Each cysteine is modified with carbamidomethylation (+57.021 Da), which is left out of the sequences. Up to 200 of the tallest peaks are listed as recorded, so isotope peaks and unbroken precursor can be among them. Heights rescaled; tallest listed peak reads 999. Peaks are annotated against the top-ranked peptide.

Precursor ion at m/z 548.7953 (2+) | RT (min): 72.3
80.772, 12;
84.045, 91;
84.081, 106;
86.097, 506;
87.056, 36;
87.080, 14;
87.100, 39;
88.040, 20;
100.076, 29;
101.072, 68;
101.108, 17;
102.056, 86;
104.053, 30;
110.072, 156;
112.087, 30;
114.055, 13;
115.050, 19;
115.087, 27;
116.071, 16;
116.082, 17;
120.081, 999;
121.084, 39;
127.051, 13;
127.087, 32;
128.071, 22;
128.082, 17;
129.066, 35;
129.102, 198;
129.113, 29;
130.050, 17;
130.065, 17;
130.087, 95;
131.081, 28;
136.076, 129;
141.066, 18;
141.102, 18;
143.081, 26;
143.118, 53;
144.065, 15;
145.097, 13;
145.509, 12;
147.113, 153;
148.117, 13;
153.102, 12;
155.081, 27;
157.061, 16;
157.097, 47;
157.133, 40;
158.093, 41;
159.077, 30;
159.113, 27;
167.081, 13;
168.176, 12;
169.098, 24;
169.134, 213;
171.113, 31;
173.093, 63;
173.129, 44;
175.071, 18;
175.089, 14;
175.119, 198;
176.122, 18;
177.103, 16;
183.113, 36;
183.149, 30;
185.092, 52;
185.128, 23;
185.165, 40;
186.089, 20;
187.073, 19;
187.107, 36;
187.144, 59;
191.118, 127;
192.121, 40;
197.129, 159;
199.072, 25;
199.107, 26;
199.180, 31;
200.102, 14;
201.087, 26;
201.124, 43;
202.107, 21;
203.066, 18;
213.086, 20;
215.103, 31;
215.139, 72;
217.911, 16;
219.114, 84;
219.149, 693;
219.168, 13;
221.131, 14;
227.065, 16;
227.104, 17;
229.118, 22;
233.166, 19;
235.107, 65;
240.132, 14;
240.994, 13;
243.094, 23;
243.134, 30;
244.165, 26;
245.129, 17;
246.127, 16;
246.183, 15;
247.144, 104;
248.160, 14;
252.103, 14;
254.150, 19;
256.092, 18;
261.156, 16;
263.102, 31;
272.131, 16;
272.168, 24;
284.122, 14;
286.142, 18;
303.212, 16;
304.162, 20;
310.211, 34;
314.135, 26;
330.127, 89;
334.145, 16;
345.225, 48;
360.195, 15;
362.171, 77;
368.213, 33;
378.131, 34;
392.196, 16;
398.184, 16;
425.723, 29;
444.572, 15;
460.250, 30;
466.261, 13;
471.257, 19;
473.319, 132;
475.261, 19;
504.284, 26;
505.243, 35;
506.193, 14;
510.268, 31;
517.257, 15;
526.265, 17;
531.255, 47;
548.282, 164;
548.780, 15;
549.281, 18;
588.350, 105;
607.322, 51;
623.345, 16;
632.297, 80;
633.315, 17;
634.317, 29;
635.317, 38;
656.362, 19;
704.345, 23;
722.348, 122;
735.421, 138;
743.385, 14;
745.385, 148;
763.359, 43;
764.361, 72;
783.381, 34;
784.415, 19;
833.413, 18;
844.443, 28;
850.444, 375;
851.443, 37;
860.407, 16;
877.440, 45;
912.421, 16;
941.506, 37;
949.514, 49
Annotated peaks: y1+ +K at 147.113; y2+ +R at 303.212; y4+ +AV at 473.319; y5+ +D at 588.350; y6+ +F at 735.421; y6++ at 368.213; y7+ +D at 850.444; y7++ at 425.723; y8+ +V at 949.514; y8++ at 475.261; b2+ +FV at 247.144; b3+ +D at 362.171; y1-H2O+ at 129.102; y1-NH3+ at 130.087; y7-NH3+ at 833.413; y8-H2O++ at 466.261; a2+ at 219.149; internal-DAV at 286.142; internal-DFD at 378.131; immonium K-NH3 at 84.081; immonium D at 88.040; immonium K at 101.108; immonium R-NH3 at 112.087; immonium F at 120.081; immonium R at 129.113; immonium F 13C at 121.084; y1+ 13C at 148.117; y7+ 13C at 851.443
Possible identities: {"FVDFDAVRK": "near certain, 99%"}
PTMs: none; Chemical formula: C51H77N13O14; Calculated monoisotopic mass: 1095.5713 Da; Precursor error: +4.3 ppm; Explained intensity: 39%; Backbone bonds with an ion: 7 of 8; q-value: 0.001; Source protein: Dynamin (dyn-1, P39055); Residues: 93-101; Protein's organism: Caenorhabditis elegans; Neutral mass: 1095.576 Da; Residues the ladder does not order: A6-V7

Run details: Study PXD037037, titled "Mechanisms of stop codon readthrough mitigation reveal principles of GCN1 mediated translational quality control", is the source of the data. The study covers Caenorhabditis elegans and Homo sapiens. Digestion protease: trypsin. Spectra were acquired by HCD fragmentation; the instrument was Q Exactive HF.